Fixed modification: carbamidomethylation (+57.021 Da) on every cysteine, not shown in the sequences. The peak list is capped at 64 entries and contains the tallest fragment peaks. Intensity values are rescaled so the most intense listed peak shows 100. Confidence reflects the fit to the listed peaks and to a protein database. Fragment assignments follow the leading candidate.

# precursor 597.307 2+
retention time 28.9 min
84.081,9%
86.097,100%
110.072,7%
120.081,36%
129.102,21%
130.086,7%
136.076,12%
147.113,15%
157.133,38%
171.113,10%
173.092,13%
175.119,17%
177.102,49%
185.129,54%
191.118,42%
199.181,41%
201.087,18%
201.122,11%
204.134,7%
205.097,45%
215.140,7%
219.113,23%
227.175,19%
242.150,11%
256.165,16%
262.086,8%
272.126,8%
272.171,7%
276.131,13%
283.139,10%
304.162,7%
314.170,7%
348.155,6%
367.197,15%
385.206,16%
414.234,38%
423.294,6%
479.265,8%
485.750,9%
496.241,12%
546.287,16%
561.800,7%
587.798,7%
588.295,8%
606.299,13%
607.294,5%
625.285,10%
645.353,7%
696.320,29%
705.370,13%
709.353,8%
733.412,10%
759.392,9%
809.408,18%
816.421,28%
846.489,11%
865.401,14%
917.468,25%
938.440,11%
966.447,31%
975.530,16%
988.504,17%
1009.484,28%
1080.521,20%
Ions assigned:
147.113	y1 +K
204.134	y2 +G
367.197	y3 +Y
496.241	y4 +E
625.285	y5 +E
696.320	y6 +A
809.408	y7 +I
938.440	y8 +E
1009.484	y9 +A
1080.521	y10 +A
185.129	b2 +IA
256.165	b3 +A
385.206	b4 +E
129.102	y1-H2O
130.086	y1-NH3
157.133	a2
588.295	precursor-H2O++
272.126	internal-AAE
314.170	internal-AEI
84.081	imm K-NH3
86.097	imm L/I
136.076	imm Y
Shortlist:
  IAAEIAEEYGK (0.99)
PTMs: none | Elemental formula: C53H84N12O19 | Matched intensity: 40% | Cleavages seen: 10 of 10 | From protein: pseudouridine 5'-phosphatase (PSYICH_LOCUS12930, A0A9P0D4I1) | Organism: Psylliodes chrysocephalus

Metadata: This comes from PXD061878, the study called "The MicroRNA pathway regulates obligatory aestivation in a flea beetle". The sample under study is from Psylliodes chrysocephalus. Sample conditions: material: whole body, adult females (pool of 4). The proteins underwent trypsin digestion. Mass spectrometer: Q Exactive. Fragmentation method: HCD.